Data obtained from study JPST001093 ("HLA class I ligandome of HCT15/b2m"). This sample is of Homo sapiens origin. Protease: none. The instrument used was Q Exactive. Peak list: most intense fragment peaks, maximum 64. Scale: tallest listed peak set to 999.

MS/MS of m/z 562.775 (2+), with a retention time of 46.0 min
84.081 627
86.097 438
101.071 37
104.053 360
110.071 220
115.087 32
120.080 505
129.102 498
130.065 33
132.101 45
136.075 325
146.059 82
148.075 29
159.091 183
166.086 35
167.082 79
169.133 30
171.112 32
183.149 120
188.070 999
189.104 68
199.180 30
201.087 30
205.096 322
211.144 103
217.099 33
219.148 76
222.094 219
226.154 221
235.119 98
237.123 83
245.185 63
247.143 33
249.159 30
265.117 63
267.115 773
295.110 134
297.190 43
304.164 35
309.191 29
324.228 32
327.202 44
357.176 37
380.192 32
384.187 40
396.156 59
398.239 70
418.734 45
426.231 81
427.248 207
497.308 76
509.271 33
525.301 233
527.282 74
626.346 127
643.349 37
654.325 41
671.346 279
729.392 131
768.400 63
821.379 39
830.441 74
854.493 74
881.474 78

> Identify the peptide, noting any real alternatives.
MYTPKAEVW (prob. 95%)

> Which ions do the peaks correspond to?
* 84.081 = imm(K-NH3)
* 104.053 = imm(M)
* 136.075 = imm(Y)
* 159.091 = imm(W)
* 205.096 = y1
* 267.115 = a2
* 295.110 = b2
* 297.190 = internal PKA
* 304.164 = y2
* 309.191 = internal TPK-H2O
* 327.202 = internal TPK
* 396.156 = b3
* 398.239 = internal TPKA
* 426.231 = internal PKAE
* 525.301 = internal PKAEV
* 729.392 = y6
* 821.379 = b7
* 830.441 = y7

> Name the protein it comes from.
E3 ubiquitin-protein ligase UBR3 (UBR3, Q6ZT12), residues 851 to 859.

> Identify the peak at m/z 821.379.
The identity of the m/z 821.379 peak is b7: the first 7 residues (MYTPKAE), charge 1+.

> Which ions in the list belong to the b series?
b2, b3 and b7.

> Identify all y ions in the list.
y1, y2, y6 and y7.